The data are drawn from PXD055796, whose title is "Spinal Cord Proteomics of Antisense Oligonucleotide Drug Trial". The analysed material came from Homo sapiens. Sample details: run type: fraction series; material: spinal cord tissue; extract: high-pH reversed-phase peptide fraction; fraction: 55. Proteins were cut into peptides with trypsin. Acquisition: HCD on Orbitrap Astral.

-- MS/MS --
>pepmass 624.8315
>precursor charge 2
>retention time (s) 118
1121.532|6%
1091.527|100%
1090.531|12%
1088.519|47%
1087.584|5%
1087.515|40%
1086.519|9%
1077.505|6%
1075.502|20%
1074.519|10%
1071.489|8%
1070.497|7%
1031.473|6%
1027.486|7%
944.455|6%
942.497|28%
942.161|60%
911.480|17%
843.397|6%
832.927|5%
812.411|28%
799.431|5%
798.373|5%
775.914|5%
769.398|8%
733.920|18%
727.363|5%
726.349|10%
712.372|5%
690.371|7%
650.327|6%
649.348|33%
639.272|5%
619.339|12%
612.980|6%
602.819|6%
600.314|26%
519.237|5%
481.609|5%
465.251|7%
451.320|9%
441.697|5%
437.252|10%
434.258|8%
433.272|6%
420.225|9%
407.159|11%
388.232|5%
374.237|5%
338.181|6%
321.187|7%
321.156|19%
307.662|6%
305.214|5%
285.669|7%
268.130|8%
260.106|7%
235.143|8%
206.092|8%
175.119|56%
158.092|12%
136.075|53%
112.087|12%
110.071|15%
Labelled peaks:
175.119: y1
338.181: y2
437.252: y3
600.314: y4
843.397: y6
649.348: b3
812.411: b4
911.480: b5
158.092: y1-NH3
321.156: y2-NH3
420.225: y3-NH3
407.159: int(NEY)
112.087: imm. R-NH3
136.075: imm. Y
305.214: tag ion
Rank 1: (+304.21)-TNEYVYR
Est. probability: 98%
Modifications: a TMTpro tag on the N-terminus
Chemical formula: C50[13C]7H86N12[15N]2O17
Monoisotopic mass: 1247.6471 Da
Explained intensity: 33%